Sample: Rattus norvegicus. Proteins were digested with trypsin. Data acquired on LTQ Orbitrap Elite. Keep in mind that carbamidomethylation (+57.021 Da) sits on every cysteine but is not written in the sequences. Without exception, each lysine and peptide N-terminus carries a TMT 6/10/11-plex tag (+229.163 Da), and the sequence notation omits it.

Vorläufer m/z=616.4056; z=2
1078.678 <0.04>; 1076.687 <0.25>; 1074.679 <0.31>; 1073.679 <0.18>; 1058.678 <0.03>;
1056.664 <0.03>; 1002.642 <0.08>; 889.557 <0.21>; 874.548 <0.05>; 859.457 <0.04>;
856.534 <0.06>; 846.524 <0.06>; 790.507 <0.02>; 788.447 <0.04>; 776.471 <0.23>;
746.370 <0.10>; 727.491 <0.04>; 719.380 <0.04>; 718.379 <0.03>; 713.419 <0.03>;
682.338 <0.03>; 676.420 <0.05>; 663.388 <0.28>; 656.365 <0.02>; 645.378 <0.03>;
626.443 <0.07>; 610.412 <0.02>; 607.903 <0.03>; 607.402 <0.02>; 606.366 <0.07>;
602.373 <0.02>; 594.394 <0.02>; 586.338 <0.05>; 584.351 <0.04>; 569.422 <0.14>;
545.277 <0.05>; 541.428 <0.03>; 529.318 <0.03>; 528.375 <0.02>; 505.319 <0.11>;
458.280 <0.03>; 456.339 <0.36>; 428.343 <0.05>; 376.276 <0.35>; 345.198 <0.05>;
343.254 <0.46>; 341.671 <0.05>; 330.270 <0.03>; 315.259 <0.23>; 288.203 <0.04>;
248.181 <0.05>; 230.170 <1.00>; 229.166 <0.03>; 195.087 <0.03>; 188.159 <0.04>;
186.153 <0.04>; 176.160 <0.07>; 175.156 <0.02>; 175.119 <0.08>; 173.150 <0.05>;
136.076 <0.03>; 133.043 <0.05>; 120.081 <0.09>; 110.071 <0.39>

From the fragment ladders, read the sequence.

Precursor record: m/z 616.4056 | charge 2+ | neutral mass 1230.797 Da.

For the y series, read from the C-terminus and start from water plus a proton (19.018):
y1 376.276: +357.258 = K(+229.16)
y2 505.319: +129.043 = E
y3 606.366: +101.047 = T
y4 663.388: +57.022 = G
y5 776.471: +113.083 = L/I
y6 889.557: +113.086 = L/I
MH+ exceeds the last y ion by 342.25, corresponding to L/I with the terminal +229.16

Reading the b ions from the N-terminus, with a proton (1.007) as the start:
b1 343.254: +342.247 = L/I with the terminal +229.16
b2 456.339: +113.085 = L/I
b3 569.422: +113.083 = L/I
b4 626.443: +57.021 = G
b5 727.491: +101.048 = T
b6 856.534: +129.043 = E
Gap between the last b ion and the whole peptide (MH+, less water): 357.26 = K(+229.16)

The match is the peptide LLLGTEK. Its calculated mass is 1230.795 Da. The steps do not tell L from I, so the letters chosen there are not shown by the ladders.

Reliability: 0.99
Fragment annotation: [(230.170, "intact tag"), (315.259, "a1"), (343.254, "b1"), (376.276, "y1"), (428.343, "a2"), (456.339, "b2"), (505.319, "y2"), (541.428, "a3"), (569.422, "b3"), (606.366, "y3"), (607.402, "precursor-H2O++"), (607.903, "precursor-H2O++ isotope"), (626.443, "b4"), (645.378, "y4-H2O"), (663.388, "y4"), (727.491, "b5"), (776.471, "y5"), (856.534, "b6"), (889.557, "y6")]